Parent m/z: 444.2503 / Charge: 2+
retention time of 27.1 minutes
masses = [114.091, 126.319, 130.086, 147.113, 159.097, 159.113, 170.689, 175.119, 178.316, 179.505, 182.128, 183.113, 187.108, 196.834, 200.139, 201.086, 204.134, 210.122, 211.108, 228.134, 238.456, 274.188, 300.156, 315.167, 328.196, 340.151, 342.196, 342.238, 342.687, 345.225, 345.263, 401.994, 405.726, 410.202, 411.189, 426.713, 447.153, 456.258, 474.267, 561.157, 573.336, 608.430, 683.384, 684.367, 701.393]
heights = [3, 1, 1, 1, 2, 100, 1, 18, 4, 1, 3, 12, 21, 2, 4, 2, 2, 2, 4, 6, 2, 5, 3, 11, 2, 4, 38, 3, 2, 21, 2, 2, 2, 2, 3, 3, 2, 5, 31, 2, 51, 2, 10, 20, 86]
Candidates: {"SVQVEAVR": "99%"}
PTMs: none
Molecular formula: C37H66N12O13
Monoisotopic mass: 886.4872 Da
Explained intensity: 87%
Bonds covered: 6 of 7
Observed mass: 886.486 Da
Order taken from the database: S1-V2
Peak labels: a2 159.113 | y6 701.393 | y5 573.336 | y6-H2O 2+ 342.196 | y4 474.267 | y3 345.225 | b2 187.108 | y6-NH3 684.367 | y1 175.119 | b3 315.167 | y6-H2O 683.384 | internal VQ 228.134 | y2 274.188 | y4-H2O 456.258 | internal VQ-CO 200.139 | internal VEA 300.156 | y6-NH3 2+ 342.687 | y3-NH3 328.196 | internal EA 201.086

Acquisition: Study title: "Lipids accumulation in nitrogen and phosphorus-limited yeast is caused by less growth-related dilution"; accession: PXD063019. Organisms in this study: Yarrowia lipolytica and Rhodotorula toruloides. Conditions of this sample: strain: IFO0880; material: cells; method: label-free data-dependent acquisition, Orbitrap Fusion Lumos. The digestion used trypsin. Fragmentation by HCD.